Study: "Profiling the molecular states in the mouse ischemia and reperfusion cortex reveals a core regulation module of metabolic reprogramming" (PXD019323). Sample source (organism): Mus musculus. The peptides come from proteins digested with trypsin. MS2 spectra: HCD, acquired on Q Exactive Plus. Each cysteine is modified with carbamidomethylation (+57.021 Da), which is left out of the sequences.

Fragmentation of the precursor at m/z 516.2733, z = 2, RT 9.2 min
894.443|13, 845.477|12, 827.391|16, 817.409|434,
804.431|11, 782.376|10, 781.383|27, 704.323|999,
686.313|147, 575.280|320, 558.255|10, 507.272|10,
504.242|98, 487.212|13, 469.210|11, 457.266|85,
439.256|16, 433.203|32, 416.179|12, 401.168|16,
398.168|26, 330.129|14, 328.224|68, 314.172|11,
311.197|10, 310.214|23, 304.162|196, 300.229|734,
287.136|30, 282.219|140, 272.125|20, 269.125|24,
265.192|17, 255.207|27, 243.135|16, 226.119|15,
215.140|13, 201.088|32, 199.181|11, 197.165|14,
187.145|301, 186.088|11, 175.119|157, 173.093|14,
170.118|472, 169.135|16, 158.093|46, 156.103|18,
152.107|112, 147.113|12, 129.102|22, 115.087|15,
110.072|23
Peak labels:
m/z 175.119: y1 +R
m/z 304.162: y2 +E
m/z 433.203: y3 +E
m/z 504.242: y4 +A
m/z 575.280: y5 +A
m/z 704.323: y6 +E
m/z 817.409: y7 +L
m/z 328.224: b2 +K[+86.0368]L
m/z 457.266: b3 +E
m/z 158.093: y1-NH3
m/z 287.136: y2-NH3
m/z 416.179: y3-NH3
m/z 487.212: y4-NH3
m/z 558.255: y5-NH3
m/z 686.313: y6-H2O
m/z 310.214: b2-H2O
m/z 311.197: b2-NH3
m/z 439.256: b3-H2O
m/z 187.145: a1
m/z 300.229: a2
m/z 507.272: p-H2O(2+)
m/z 173.093: int(EA-CO)
m/z 201.088: int(EA)
m/z 215.140: int(LE-CO)
m/z 243.135: int(LE)
m/z 272.125: int(EAA)
m/z 314.172: int(LEA)
m/z 330.129: int(AEE)
m/z 401.168: int(EAAE)
Call: K[+86.0368]LEAAEER
Match confidence: fairly confident, 90%
Lower-ranked matches: none in contention
Chemical formula: C43H74N12O17
Calculated mass: 1030.5295 Da
Bonds covered: 7 of 7
Observed mass: 1030.532 Da